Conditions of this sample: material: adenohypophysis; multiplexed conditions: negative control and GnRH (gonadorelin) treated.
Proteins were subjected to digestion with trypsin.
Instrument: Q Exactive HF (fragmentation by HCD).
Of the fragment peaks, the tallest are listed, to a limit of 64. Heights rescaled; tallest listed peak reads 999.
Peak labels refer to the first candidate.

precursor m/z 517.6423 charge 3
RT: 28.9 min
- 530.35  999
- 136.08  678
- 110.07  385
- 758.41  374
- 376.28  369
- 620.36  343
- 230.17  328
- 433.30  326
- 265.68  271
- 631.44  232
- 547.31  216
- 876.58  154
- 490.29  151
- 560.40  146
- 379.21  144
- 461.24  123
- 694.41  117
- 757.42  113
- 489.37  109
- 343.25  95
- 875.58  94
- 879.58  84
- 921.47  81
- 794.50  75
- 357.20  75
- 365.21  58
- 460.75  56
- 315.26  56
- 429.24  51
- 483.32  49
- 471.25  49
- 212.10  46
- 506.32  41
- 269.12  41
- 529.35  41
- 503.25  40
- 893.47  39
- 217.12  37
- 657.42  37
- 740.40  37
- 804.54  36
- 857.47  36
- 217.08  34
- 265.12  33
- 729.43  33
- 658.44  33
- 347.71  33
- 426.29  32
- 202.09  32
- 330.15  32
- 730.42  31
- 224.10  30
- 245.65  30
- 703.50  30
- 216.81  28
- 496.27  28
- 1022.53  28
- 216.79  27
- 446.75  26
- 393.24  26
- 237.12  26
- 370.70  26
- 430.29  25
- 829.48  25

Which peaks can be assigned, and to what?
y1 +K[+229.1629] = 376.28, y2 +I = 489.37, y3 +A = 560.40, y4 +A = 631.44, y5 +Y = 794.50, b1 +[+229.1629]-Y = 393.24, b2 +I = 506.32, b3 +N = 620.36, b4 +H = 757.42, b4++ = 379.21, b5++ +Y = 460.75, b6++ +A = 496.27, b4-NH3 = 740.40, b4-NH3++ = 370.70, a4 = 729.43, imm(H) = 110.07, imm(Y) = 136.08, whole tag = 230.17

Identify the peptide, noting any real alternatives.
[+229.1629]-YINHYAAIK[+229.1629] 0.99

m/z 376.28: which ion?
Identity of m/z 376.28: y1 - the last residue (K), charge 1+.

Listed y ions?
y1, y2, y3, y4 and y5.

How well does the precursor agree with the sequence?
Calculation gives m/z 517.6414, hence an error of +1.8 ppm.